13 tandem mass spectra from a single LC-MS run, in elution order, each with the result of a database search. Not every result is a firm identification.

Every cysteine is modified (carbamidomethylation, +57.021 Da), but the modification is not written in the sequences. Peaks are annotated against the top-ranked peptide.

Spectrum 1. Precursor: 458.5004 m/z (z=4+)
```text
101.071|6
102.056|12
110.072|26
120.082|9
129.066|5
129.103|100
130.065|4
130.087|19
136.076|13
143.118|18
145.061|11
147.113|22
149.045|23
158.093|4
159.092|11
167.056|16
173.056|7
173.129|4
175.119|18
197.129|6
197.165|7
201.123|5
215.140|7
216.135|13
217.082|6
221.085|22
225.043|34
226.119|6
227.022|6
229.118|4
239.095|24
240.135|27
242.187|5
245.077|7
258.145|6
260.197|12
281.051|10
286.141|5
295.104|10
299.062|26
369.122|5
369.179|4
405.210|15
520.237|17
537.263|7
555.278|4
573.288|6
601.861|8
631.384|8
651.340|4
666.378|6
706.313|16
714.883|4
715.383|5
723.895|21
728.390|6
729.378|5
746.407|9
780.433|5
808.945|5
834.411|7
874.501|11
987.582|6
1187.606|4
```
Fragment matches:
y1 147.113
y2 260.197
y5 631.384
y6 746.407
y7 874.501
y8 987.582
y10(2+) 601.861
y11(2+) 666.378
y12(2+) 723.895
y13(2+) 780.433
y14(2+) 808.945
y1-H2O 129.103
y1-NH3 130.087
y2-H2O 242.187
y6-H2O 728.390
y6-NH3 729.378
y12-H2O(2+) 714.883
y12-NH3(2+) 715.383
int. N[Deamidated]GL 286.141
E immonium 102.056
Top hit: VN[Deamidated]GLDESKIKDKNELK
ID confidence: 0.99
Modified residues: deamidation on N2

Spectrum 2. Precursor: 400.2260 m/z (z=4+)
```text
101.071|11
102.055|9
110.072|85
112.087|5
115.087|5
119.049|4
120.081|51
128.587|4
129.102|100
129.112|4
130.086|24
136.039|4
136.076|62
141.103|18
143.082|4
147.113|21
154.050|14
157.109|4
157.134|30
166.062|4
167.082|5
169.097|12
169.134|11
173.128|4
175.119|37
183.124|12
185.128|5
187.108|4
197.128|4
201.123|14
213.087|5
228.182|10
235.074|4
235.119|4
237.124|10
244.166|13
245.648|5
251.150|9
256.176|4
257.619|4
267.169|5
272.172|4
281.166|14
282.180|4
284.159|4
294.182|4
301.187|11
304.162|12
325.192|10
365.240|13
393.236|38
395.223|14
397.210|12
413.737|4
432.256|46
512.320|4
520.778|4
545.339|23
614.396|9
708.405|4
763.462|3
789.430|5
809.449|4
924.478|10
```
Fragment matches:
y1 175.119
y2 304.162
y3 432.256
y4 545.339
y5 708.405
y6 809.449
y7 924.478
b2 256.176
b3 393.236
b4(2+) 245.648
b5(2+) 281.166
b7 789.430
b7(2+) 395.223
y1-H2O 157.109
a1 129.112
a2 228.182
a3 365.240
int. PA-CO 141.103
int. AL-CO 157.134
int. PA 169.097
int. AL 185.128
int. HP 235.119
int. PAL 282.180
int. PALD 397.210
E immonium 102.055
H immonium 110.072
R-NH3 immonium 112.087
Y immonium 136.076
Top hit: RVHPALDTYIKER
ID confidence: 0.99
Modified residues: none

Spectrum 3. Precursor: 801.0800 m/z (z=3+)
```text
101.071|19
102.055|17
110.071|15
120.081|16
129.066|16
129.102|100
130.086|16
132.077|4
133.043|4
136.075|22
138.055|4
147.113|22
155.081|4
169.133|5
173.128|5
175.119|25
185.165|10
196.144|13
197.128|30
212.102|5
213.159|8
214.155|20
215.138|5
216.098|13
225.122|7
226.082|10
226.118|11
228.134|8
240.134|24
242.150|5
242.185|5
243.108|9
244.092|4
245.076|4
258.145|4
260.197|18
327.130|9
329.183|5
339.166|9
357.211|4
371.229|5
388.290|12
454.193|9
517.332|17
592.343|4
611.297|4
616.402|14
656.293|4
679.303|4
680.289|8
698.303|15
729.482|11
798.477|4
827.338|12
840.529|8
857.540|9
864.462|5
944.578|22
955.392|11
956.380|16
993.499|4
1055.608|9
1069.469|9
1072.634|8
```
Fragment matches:
y1 147.113
y2 260.197
y3 388.290
y4 517.332
y5 616.402
y6 729.482
y7 857.540
y8 944.578
y9 1072.634
b2 242.150
y1-H2O 129.102
y1-NH3 130.086
y2-H2O 242.185
y7-NH3 840.529
y9-NH3 1055.608
y10-NH3(2+) 592.343
b2-NH3 225.122
b3-H2O 339.166
b4-H2O 454.193
b6-NH3 698.303
b7-NH3 827.338
b8-H2O 955.392
b8-NH3 956.380
b9-NH3 1069.469
b11-NH3(2+) 656.293
a1 101.071
a2 214.155
a3 329.183
int. LV-CO 185.165
int. LV 213.159
int. QS 216.098
int. IN 228.134
int. EK-H2O 240.134
int. NQ 243.108
int. DE 245.076
int. EK 258.145
int. VEK 357.211
int. EKL 371.229
E immonium 102.055
Top hit: QLDDKDEEINQQSQLVEKLK with an M+1 precursor
ID confidence: 0.85
Modified residues: none

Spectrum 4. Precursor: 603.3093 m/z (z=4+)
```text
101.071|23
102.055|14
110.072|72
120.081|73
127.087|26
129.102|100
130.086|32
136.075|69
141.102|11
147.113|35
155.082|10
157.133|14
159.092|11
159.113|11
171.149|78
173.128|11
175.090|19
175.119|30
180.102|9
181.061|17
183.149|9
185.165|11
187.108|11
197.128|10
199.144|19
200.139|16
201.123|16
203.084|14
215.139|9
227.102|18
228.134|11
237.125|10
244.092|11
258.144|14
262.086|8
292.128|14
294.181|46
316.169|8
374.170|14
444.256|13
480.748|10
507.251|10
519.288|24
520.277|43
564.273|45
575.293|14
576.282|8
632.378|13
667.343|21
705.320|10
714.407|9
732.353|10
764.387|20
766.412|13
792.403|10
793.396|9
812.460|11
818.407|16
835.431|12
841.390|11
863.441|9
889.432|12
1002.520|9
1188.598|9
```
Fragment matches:
y1 147.113
y2 294.181
y4 520.277
y5 667.343
y6 766.412
y8(2+) 480.748
y10 1188.598
b2 199.144
y1-H2O 129.102
y1-NH3 130.086
b15-H2O(2+) 863.441
a2 171.149
int. VQ-CO 200.139
int. PE 227.102
int. VQ 228.134
int. QD 244.092
int. YQ 292.128
int. FPE 374.170
Q immonium 101.071
E immonium 102.055
H immonium 110.072
F immonium 120.081
Y immonium 136.075
Top hit: VVQDTYQIM[Oxidation]KVEGHVFPEFK
ID confidence: 0.90
Modified residues: oxidation on M9

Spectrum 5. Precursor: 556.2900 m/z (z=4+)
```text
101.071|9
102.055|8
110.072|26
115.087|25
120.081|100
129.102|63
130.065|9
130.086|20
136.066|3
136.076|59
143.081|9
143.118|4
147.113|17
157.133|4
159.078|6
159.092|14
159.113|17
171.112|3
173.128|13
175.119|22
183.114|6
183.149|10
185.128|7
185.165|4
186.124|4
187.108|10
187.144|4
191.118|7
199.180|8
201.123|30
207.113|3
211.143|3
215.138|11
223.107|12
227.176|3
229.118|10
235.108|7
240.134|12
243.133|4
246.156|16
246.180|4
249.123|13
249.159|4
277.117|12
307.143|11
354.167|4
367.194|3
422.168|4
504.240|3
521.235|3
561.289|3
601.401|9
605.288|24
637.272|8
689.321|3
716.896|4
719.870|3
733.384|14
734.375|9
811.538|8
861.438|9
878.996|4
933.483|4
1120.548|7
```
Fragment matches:
y1 175.119
y2 246.156
y4 504.240
y5 605.288
y6 733.384
y6(2+) 367.194
y7 861.438
y10 1120.548
y13(2+) 716.896
b2 143.081
a2 115.087
Q immonium 101.071
E immonium 102.055
F immonium 120.081
Top hit: AAFEELEKALSTAQKTEEAR
ID confidence: 0.90
Modified residues: none

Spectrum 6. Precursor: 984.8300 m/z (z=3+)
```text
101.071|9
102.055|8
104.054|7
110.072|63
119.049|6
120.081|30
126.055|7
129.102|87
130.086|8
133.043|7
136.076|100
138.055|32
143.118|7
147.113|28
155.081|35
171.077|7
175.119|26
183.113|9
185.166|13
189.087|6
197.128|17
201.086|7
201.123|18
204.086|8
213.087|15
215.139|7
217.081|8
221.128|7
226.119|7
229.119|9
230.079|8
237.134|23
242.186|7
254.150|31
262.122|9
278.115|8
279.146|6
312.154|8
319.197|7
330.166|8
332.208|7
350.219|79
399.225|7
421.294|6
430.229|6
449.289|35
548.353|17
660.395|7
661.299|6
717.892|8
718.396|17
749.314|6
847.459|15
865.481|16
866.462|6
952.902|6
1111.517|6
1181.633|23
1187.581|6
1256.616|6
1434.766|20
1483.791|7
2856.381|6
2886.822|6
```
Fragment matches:
y1 147.113
y3 319.197
y6 660.395
y10 1181.633
y13 1434.766
y13(2+) 717.892
b3 350.219
b4 449.289
b5 548.353
b8 865.481
y1-H2O 129.102
y1-NH3 130.086
y4-H2O 430.229
b3-H2O 332.208
b8-H2O 847.459
b21-NH3(2+) 1187.581
a2 185.166
a4 421.294
int. PG 155.081
int. TS-H2O 171.077
int. VT-H2O 183.113
int. TS 189.087
int. EA 201.086
int. VT 201.123
int. SE 217.081
int. DN 230.079
int. HV 237.134
int. PGV 254.150
int. NY 278.115
E immonium 102.055
M immonium 104.054
H immonium 110.072
Y immonium 136.076
y13(2+) iso1 718.396
Top hit: VIHVVTSEMDNYEPGVYTEKVLEATK with an M+1 precursor
ID confidence: 0.90
Modified residues: none

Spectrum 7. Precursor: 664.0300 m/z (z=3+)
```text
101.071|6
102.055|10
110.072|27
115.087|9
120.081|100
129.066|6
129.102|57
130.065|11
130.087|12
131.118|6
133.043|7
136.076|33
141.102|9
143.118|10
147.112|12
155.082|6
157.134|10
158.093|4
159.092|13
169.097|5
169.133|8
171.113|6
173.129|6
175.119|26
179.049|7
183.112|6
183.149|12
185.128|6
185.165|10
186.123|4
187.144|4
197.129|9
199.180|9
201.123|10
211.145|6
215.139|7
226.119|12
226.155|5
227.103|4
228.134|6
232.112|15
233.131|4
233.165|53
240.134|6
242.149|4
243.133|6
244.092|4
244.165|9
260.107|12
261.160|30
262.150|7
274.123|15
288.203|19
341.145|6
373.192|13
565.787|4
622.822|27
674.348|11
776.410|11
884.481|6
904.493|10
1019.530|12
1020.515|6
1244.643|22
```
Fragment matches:
y1 175.119
y2 262.150
y6 776.410
y7 904.493
y8 1019.530
y10 1244.643
y10(2+) 622.822
b2 261.160
y1-NH3 158.093
y9-NH3(2+) 565.787
a2 233.165
int. PQD 341.145
int. LCV 373.192
Q immonium 101.071
F immonium 120.081
C(cam) immonium 133.043
W immonium 159.092
Top hit: LFLCVLPQDKSQWISR
ID confidence: 0.90
Modified residues: only the fixed ones

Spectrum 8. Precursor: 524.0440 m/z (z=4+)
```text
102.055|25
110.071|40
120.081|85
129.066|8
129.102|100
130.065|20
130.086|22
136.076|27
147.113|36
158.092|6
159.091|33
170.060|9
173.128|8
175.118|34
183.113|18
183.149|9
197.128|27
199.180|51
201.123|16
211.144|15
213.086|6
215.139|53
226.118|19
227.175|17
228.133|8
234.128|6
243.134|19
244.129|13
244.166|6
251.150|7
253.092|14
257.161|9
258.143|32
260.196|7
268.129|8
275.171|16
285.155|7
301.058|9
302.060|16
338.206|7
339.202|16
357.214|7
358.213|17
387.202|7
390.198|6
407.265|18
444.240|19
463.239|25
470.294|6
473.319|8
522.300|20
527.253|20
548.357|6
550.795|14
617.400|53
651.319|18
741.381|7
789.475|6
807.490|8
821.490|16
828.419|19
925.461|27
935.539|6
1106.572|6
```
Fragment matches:
y1 147.113
y2 275.171
y3 390.198
y4 527.253
y6 741.381
y7 828.419
y8(2+) 463.239
b2 243.134
y1-H2O 129.102
y1-NH3 130.086
y2-H2O 257.161
y2-NH3 258.143
b3-H2O 338.206
b7-H2O 807.490
a1 102.055
a2 215.139
int. LDK 357.214
int. LLDK 470.294
H immonium 110.071
Top hit: ELLLDKLLETPSTLHDQK
ID confidence: 0.90
Modified residues: none

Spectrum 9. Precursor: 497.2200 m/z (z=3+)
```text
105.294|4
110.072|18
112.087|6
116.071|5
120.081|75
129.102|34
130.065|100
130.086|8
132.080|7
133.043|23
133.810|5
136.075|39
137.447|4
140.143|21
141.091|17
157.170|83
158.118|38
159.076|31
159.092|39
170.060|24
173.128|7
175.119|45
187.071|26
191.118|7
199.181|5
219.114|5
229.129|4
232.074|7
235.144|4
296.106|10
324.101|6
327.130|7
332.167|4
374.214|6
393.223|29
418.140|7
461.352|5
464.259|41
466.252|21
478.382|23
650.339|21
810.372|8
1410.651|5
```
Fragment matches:
y1 175.119
y3 393.223
y4 464.259
y5 650.339
y6 810.372
b2 187.071
b4 418.140
y2-NH3 229.129
a2 159.076
int. AF-CO 191.118
int. AF 219.114
int. AC 232.074
int. CY-CO 296.106
int. CY 324.101
R-NH3 immonium 112.087
F immonium 120.081
C(cam) immonium 133.043
Y immonium 136.075
W immonium 159.092
Top hit: DAACYVCWAFAR
ID confidence: 0.90
Modified residues: only the fixed ones

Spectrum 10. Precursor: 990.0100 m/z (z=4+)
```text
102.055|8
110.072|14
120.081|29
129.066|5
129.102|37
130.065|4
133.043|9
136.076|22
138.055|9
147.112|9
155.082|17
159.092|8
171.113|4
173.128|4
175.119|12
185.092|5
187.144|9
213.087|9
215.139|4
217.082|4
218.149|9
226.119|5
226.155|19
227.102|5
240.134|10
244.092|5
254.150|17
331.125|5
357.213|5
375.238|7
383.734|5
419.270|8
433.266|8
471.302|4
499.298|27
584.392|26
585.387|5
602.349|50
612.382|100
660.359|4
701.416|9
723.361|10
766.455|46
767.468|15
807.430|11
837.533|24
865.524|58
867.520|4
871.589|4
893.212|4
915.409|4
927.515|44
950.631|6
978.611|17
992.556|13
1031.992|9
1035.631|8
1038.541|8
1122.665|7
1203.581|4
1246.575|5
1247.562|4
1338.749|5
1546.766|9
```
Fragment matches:
y1 147.112
y2 218.149
y6 602.349
y7 701.416
y9 927.515
b5 499.298
b6 612.382
b8 766.455
b8(2+) 383.734
b9 865.524
b9(2+) 433.266
b10 978.611
b11 1035.631
b12 1122.665
y1-H2O 129.102
y10-NH3 1038.541
a5 471.302
a9 837.533
int. PG 155.082
int. LG 171.113
int. PS 185.092
int. TL-CO 187.144
int. TL 215.139
int. SE 217.082
int. QP 226.119
int. PE 227.102
int. NE 244.092
int. PGV 254.150
int. SNE 331.125
int. VLGS 357.213
E immonium 102.055
F immonium 120.081
Top hit: RASAILPGVLGSETLSNEVFQESEEEKQPEVPSSLAK with an M+1 precursor
ID confidence: 0.65
Competing matches: RASAILPGVLGSETLSNEVFQESEEEKQ[Deamidated]PEVPSSLAK 0.10; RASAILPGVLGSETLSNEVFQ[Deamidated]ESEEEKQPEVPSSLAK 0.10

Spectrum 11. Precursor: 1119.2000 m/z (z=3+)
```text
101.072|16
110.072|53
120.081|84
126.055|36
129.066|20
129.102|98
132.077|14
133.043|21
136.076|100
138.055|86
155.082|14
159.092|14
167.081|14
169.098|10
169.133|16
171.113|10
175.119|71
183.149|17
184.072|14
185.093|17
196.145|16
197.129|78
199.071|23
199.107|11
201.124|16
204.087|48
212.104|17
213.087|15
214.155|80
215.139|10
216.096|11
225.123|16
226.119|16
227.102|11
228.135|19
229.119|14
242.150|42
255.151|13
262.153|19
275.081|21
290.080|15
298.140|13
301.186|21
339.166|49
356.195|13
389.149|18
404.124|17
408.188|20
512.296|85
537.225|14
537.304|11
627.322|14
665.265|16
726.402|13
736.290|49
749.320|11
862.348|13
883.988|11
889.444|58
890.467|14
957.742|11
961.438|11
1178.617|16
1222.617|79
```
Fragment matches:
y1 175.119
y2 262.153
y4 512.296
y5 627.322
y6 726.402
y7 889.444
y10 1222.617
b2 242.150
b3 356.195
b2-NH3 225.123
b3-NH3 339.166
a1 101.072
a2 214.155
int. CEV 389.149
int. NCE 404.124
H immonium 110.072
C(cam) immonium 133.043
Y immonium 136.076
Top hit: QINCEVTDNSGVVQLDCSIGYIYVDHLSR with an M+1 precursor
ID confidence: 0.90
Modified residues: only the fixed ones

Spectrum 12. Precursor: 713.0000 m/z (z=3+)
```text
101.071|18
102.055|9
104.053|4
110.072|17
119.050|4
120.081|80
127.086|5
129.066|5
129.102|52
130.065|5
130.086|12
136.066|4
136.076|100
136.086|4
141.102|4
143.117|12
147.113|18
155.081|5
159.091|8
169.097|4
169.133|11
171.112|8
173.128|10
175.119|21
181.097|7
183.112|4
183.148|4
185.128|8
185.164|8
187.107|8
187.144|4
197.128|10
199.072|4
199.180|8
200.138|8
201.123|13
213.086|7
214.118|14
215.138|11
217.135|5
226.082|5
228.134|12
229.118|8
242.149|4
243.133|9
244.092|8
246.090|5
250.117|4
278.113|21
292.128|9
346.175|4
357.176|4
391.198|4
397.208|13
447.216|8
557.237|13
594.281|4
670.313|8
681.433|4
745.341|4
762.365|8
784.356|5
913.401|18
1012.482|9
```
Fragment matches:
y1 147.113
y3 397.208
y4 557.237
y5 670.313
y6 784.356
y7 913.401
y8 1012.482
b2 278.113
b3 391.198
b6 762.365
y1-H2O 129.102
y1-NH3 130.086
b6-NH3 745.341
a2 250.117
int. NLE 357.176
E immonium 102.055
Y immonium 136.076
Top hit: YNLEELYQ[Deamidated]AVENLCSYK
ID confidence: 0.80
Competing matches: YNLEELYQAVENLCSYK with an M+1 precursor 0.15

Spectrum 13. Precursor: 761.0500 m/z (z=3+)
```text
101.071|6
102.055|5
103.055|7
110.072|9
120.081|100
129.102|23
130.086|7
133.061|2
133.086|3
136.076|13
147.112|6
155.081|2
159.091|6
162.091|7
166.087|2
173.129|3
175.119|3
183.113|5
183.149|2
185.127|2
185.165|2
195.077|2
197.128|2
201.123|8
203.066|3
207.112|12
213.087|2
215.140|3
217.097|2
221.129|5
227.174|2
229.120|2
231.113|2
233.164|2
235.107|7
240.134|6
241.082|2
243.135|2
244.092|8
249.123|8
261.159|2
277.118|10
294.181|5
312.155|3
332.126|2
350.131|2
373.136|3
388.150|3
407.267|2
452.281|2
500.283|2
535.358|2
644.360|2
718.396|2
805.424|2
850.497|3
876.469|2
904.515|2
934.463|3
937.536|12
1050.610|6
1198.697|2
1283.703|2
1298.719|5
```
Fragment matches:
y1 147.112
y2 294.181
y3 407.267
y4 535.358
y7 850.497
y8 937.536
y9 1050.610
y11 1298.719
b2 235.107
b3 350.131
y1-H2O 129.102
y1-NH3 130.086
b2-H2O 217.097
b3-H2O 332.126
a2 207.112
int. VT-CO 173.129
int. VT-H2O 183.113
int. VT 201.123
int. SD 203.066
int. TF-CO 221.129
int. EV 229.120
int. TF-H2O 231.113
int. FL-CO 233.164
int. DQ 244.092
int. TF 249.123
int. FL 261.159
int. EF 277.118
int. DQE 373.136
Q immonium 101.071
E immonium 102.055
F immonium 120.081
Top hit: FSDQEFEVTFLSSVEKLFK with an M+1 precursor
ID confidence: 0.55
Competing matches: FSDQ[Deamidated]EFEVTFLSSVEKLFK 0.35

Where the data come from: The sample comes from Homo sapiens. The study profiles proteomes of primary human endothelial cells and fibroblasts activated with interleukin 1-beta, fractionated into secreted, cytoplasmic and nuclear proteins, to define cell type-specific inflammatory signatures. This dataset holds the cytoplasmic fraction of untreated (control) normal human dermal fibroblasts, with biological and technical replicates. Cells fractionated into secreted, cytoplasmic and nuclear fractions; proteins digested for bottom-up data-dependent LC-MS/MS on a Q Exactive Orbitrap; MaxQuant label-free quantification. The proteins were cleaved with trypsin. How were the ions fragmented? By HCD.